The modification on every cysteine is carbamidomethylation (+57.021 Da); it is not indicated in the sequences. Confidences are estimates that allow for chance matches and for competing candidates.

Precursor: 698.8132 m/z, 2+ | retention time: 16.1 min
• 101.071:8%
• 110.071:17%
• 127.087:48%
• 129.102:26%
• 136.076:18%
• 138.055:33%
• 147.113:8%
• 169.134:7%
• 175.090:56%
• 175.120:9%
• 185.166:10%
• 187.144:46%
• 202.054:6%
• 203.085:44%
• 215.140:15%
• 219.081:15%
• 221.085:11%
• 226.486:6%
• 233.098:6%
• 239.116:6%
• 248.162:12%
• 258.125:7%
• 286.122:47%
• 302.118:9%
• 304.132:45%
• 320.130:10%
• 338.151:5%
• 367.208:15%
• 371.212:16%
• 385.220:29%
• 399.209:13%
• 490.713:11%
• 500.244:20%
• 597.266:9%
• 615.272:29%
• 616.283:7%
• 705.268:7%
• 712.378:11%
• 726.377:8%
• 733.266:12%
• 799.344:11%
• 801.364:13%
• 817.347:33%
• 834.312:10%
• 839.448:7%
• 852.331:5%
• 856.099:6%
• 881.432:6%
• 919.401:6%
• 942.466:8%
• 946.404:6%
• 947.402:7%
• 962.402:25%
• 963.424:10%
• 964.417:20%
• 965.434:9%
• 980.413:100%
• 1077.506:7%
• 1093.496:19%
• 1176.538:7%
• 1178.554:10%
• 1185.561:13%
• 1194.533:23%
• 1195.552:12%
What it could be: {"AMTIYW[+15.9949]DDHTK": "99%"}
PTMs: oxidation on W6
Molecular formula: C62H89N15O20S
Calculated mass: 1395.6129 Da
Mass error: -0.8 ppm
Protein: Cell division control protein 53 (CDC53, Q12018)
Position in protein: 266-276
Neutral mass: 1395.612 Da
Order not fixed by the main ion series: A1-M2
Peak identities: {"110.071": "imm. H", "129.102": "y1-H2O", "136.076": "imm. Y", "147.113": "y1", "175.090": "a2", "187.144": "internal TI-CO", "203.085": "b2", "215.140": "internal TI", "233.098": "internal MT", "239.116": "internal HT", "248.162": "y2", "286.122": "b3-H2O", "304.132": "b3", "367.208": "y3-H2O", "385.220": "y3", "399.209": "b4-H2O", "490.713": "y7²⁺", "500.244": "y4", "597.266": "y5-H2O", "615.272": "y5", "799.344": "y6-H2O", "817.347": "y6", "962.402": "y7-H2O", "980.413": "y7", "1093.496": "y8", "1176.538": "y9-H2O", "1194.533": "y9"}

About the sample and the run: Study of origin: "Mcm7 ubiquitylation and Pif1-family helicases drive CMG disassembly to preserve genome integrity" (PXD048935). The origin of the sample is Saccharomyces cerevisiae. Proteins were proteolysed with trypsin. Acquisition was done on Orbitrap Exploris 480.